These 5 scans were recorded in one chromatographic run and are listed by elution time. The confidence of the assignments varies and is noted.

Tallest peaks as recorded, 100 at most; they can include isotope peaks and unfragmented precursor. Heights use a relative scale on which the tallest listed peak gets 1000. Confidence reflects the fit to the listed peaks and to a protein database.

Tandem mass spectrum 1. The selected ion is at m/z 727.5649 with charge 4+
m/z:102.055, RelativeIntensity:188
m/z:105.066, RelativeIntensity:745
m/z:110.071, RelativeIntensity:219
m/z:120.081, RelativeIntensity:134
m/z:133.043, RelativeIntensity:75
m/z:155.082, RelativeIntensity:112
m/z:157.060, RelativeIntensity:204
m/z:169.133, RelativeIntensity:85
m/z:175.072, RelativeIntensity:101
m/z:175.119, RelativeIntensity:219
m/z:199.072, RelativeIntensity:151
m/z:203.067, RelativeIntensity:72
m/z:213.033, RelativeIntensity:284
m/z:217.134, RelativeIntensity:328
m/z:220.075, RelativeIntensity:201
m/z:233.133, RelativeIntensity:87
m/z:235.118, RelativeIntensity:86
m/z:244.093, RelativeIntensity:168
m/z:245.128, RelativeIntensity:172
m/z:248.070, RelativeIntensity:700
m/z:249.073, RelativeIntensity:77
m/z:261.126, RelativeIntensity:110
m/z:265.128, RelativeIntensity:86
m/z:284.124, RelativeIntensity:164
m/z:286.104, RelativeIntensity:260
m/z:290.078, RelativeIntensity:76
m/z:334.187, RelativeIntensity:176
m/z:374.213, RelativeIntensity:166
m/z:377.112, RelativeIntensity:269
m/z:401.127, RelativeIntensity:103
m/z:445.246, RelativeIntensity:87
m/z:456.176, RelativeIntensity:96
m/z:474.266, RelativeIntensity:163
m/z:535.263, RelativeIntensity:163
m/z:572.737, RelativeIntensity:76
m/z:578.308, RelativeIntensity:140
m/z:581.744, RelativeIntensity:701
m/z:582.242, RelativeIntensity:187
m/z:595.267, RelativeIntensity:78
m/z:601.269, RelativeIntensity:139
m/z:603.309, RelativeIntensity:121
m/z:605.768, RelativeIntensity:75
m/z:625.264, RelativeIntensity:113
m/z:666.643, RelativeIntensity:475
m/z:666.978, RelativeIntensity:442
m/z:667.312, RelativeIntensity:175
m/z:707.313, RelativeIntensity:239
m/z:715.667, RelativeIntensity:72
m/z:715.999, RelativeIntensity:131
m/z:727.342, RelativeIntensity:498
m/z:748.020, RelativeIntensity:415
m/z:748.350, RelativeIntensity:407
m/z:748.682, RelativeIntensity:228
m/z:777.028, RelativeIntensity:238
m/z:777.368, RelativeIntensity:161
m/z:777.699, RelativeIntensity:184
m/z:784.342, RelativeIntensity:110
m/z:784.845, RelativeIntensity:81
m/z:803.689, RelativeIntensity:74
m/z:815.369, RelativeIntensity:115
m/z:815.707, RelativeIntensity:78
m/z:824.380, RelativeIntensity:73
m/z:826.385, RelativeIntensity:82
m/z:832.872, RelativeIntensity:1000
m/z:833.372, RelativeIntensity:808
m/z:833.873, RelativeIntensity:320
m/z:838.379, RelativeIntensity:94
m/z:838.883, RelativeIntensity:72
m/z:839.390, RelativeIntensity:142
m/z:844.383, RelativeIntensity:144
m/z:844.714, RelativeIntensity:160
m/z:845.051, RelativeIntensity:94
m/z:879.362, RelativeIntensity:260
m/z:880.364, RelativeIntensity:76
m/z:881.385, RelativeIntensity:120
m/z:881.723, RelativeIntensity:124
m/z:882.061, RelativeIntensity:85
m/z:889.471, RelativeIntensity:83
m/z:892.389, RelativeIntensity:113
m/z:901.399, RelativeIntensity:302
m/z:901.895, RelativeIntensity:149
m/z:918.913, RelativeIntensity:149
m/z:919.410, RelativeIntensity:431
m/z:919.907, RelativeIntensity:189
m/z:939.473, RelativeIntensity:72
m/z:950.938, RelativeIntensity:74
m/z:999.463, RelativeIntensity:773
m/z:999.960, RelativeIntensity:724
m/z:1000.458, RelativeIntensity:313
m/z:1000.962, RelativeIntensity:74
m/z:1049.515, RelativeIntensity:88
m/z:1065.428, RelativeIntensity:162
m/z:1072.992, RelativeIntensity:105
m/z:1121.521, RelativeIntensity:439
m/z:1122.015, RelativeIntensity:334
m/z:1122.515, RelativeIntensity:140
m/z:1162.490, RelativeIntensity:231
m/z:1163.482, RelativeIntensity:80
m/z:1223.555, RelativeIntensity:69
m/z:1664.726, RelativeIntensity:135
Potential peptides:
1. SC[Carbamidomethyl]ESNSPFPVHPGTAEC[Carbamidomethyl]C[Carbamidomethyl]TK[Carboxymethyl]EGLER [0.35]
2. another sequence or form [0.65]
Neutral mass: 2906.230 Da
Matched peaks:
| m/z | ion |
|---|---|
| 248.070 | b2 |
| 377.112 | b3 |
| 175.119 | y1 |
| 110.071 | immonium H |
| 220.075 | a2 |
| 102.055 | immonium E |
| 474.266 | y4 |
| 844.714 | y22^3 isotope |
| 844.383 | y22^3 |
| 120.081 | immonium F |
| 715.999 | y18^3 |
| 603.309 | y5 |
| 815.369 | y21^3 |
| 845.051 | y22^3 2nd isotope |
| 815.707 | y21^3 isotope |
| 249.073 | b2 isotope |
| 605.768 | y9^2 |
| 133.043 | immonium C(cam) |

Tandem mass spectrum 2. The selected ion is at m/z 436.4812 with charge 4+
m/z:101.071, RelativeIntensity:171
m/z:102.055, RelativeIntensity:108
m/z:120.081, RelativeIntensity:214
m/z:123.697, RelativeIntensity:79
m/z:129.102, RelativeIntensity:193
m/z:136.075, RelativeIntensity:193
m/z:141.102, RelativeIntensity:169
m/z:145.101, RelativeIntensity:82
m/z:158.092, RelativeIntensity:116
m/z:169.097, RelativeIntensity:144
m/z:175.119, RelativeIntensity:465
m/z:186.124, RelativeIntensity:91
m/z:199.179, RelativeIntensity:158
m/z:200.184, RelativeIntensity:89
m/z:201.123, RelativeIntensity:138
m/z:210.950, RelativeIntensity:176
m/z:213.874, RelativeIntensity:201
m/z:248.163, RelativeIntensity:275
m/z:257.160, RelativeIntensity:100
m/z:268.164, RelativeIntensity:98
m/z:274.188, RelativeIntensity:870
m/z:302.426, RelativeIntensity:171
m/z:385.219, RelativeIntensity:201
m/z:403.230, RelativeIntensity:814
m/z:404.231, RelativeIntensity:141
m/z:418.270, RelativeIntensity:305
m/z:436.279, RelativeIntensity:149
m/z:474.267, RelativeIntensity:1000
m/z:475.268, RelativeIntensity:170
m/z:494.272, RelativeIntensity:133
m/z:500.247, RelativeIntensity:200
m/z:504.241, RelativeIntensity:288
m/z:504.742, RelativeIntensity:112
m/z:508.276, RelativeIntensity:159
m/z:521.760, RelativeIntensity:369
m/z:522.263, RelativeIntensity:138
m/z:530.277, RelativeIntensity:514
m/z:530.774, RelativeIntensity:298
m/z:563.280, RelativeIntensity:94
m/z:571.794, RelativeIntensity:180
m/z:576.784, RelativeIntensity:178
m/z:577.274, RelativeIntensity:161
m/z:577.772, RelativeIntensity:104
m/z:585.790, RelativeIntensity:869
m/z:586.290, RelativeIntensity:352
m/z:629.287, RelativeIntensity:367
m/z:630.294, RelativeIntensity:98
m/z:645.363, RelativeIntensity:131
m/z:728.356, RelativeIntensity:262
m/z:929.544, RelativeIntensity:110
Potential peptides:
1. DRLDEVK[Carbamidomethyl]EQVAEVR [0.65]
2. DRLDEVKE[Carbamidomethyl]QVAEVR [0.05]
3. another sequence or form [0.30]
These differ only in where the modification sits.
Neutral mass: 1741.896 Da
Matched peaks under the best match:
| m/z | ion |
|---|---|
| 474.267 | y4 |
| 274.188 | y2 |
| 585.790 | b9^2 |
| 403.230 | y3 |
| 175.119 | y1 |
| 521.760 | b8^2 |
| 629.287 | b5 |
| 586.290 | b9^2 isotope |
| 728.356 | b6 |
| 385.219 | b3 |
| 500.247 | b4 |
| 576.784 | b9-18^2 |
| 101.071 | immonium Q |
| 475.268 | y4 isotope |
| 577.274 | b9-17^2 |
| 508.276 | y8^2 |
| 404.231 | y3 isotope |
| 522.263 | b8^2 isotope |
| 158.092 | y1-17 |
| 102.055 | immonium E |
| 577.772 | b9-17^2 isotope |
| 257.160 | y2-17 |
| 630.294 | b5 isotope |

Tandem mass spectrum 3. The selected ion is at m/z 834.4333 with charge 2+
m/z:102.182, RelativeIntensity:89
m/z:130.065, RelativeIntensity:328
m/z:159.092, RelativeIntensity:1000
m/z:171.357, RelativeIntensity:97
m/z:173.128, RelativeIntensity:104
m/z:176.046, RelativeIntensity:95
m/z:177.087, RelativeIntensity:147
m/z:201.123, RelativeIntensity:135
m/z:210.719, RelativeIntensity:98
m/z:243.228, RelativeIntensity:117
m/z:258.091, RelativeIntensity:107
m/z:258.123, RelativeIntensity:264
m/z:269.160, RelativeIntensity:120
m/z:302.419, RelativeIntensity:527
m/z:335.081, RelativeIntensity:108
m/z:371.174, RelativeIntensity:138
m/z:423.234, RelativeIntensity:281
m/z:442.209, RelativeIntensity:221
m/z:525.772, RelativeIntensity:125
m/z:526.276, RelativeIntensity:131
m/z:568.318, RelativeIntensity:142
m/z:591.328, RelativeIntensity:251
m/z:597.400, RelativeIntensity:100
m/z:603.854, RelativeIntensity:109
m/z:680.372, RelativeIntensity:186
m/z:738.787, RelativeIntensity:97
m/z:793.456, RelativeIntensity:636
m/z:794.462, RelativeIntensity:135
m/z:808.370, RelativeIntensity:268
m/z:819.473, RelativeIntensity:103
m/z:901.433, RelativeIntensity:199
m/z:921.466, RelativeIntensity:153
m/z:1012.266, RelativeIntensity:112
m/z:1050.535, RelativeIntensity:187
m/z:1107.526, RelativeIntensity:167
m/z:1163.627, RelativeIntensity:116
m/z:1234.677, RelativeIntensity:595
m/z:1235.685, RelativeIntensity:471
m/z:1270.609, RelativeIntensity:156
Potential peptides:
1. LAVTTHGLPC[Carbamidomethyl]LAWASA [0.90]
Calculated monoisotopic mass: 1666.8501 Da
Precursor error: +1.2 ppm
Source protein: Prothrombin (F2, P00734)
Residues: 225-240
Species: Homo sapiens
Neutral mass: 1666.852 Da
Peptide ends: one end was not made by the enzyme
Matched peaks:
| m/z | ion |
|---|---|
| 159.092 | immonium W |
| 793.456 | b8 |
| 442.209 | internal PC[Carbamidomethyl]LA |
| 1050.535 | b10 |
| 680.372 | b7 |
| 177.087 | y2 |
| 371.174 | internal LPC[Carbamidomethyl] |
| 794.462 | b8 isotope |
| 526.276 | b10^2 isotope |
| 525.772 | b10^2 |
| 1163.627 | b11 |

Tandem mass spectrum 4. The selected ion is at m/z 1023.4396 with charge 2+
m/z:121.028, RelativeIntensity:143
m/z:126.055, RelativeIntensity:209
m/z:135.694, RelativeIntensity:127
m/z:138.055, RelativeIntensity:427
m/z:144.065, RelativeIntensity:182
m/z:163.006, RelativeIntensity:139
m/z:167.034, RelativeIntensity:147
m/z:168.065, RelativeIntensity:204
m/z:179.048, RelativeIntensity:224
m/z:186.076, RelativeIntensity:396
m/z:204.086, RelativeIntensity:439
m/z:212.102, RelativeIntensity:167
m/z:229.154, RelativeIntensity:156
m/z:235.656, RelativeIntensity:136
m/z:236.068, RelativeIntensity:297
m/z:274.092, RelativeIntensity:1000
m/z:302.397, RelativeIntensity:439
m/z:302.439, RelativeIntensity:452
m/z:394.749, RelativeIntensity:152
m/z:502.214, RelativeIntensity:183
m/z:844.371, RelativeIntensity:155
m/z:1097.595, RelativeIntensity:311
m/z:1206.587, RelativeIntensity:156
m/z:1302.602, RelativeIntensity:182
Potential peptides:
1. AAC[Carbamidomethyl]AQLNDFLQEYGTQGC[Carbamidomethyl] [0.60]
2. another sequence or form [0.40]
Neutral mass: 2044.865 Da
Matched peaks:
| m/z | ion |
|---|---|
| 236.068 | y2 |
| 179.048 | y1 |
| 502.214 | b5 |
| 844.371 | b8 |

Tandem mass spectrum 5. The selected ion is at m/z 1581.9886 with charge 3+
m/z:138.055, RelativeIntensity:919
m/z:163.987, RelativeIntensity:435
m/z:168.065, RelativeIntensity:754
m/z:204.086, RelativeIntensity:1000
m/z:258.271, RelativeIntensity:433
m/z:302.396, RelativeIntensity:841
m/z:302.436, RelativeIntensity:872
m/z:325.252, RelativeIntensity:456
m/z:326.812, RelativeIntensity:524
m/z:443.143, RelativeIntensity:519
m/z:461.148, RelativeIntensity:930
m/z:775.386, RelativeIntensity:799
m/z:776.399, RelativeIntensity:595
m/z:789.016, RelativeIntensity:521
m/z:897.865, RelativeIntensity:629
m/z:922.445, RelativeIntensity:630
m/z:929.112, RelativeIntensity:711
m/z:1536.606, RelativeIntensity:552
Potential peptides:
1. DEDTLQDPAPLEC[Carbamidomethyl]GQGFSQQEN[Deamidated]GHC[Carbamidomethyl]M[Oxidation]DTNEC[Carbamidomethyl]IQFPFVC[Carbamidomethyl]PR [0.35]
2. DEDTLQDPAPLEC[Carbamidomethyl]GQGFSQQENGHC[Carbamidomethyl]M[Oxidation]DTN[Deamidated]EC[Carbamidomethyl]IQFPFVC[Carbamidomethyl]PR [0.10]
3. another sequence or form [0.55]
Neutral mass: 4742.944 Da
Matched peaks under the best match:
| m/z | ion |
|---|---|
| 461.148 | b4 |
| 775.386 | y6 |
| 922.445 | y7 |
| 443.143 | b4-18 |

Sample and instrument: Taxon: Homo sapiens. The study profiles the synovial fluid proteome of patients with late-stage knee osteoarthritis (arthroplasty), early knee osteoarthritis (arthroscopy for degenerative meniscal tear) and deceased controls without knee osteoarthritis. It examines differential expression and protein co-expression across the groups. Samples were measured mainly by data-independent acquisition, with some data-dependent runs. Conditions of this sample: material: synovial fluid; clinical group: knee osteoarthritis. Proteins were proteolysed with trypsin. These are HCD spectra acquired on Q Exactive HF-X.